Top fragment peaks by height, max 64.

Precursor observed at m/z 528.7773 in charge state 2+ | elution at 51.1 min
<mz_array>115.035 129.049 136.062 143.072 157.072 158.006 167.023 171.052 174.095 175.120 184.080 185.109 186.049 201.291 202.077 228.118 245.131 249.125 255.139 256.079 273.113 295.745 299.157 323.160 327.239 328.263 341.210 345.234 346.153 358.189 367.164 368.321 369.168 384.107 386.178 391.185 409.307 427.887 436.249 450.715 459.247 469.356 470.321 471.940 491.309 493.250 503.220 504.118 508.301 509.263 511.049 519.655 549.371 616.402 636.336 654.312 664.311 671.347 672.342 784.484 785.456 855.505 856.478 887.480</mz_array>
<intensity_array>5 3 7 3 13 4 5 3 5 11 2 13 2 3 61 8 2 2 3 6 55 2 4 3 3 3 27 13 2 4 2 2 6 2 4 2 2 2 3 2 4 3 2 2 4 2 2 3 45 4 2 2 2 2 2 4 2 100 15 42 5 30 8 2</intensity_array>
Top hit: SNALYYGLR
Match confidence: 99%
Explained intensity: 59%
Cleavages seen: 6 of 8
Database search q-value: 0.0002
Precursor neutral mass: 1055.540 Da
Assignments: 175.120 -> y1 | 345.234 -> y3 | 508.301 -> y4 | 671.347 -> y5 | 855.505 -> y7 | 202.077 -> b2 | 273.113 -> b3 | 654.312 -> y5-NH3 | 184.080 -> b2-H2O | 369.168 -> b4-NH3 | 174.095 -> a2 | 245.131 -> a3 | 672.342 -> y5 M+1

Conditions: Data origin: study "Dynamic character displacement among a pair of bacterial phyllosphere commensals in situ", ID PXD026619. Organisms in this study: Rhizobium sp. Leaf68 and Sphingomonas sp. Leaf257. Cell pellets lysed in urea with sonication, reduced, alkylated, trypsin digested, C18 desalted; analysed by nanoUPLC on Orbitrap Fusion Tribrid, 3% ACN/0.1% FA resolubilization. Protein digestion was performed with trypsin. Peptides were fragmented with HCD and the spectra were recorded on Orbitrap Fusion.